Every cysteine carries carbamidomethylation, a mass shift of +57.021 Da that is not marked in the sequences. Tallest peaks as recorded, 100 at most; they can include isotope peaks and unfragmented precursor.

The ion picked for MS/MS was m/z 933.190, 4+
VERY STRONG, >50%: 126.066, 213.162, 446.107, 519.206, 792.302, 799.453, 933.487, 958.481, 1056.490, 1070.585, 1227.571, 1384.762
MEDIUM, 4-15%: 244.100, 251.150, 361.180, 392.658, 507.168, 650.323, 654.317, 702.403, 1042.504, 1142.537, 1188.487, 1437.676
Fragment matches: 702.403 (y6+); 799.453 (y7+ +P); 1070.585 (y10+ +SAL); 1384.762 (y13+ +GEK); 251.150 (b2+ +LH); 650.323 (b5+ +FHD); 1056.490 (b8+ +CFV); 1227.571 (b10+ +NG); 792.302 (b6-H2O+); 213.162 (internal VL)
Rank 1: LHFHDCFVNGCDGSVLLDGSDGEKSALPNLNSVR
Posterior probability: 60%

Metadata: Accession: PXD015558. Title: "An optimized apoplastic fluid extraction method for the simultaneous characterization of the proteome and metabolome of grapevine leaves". The sample analysed here came from Vitis vinifera. Recorded for this sample: material: leaf apoplastic fluid; extract: apoplastic proteins, methanol/ammonium acetate precipitated, in-gel trypsin digest. Digestion of the proteins employed trypsin. The instrument was TripleTOF 6600.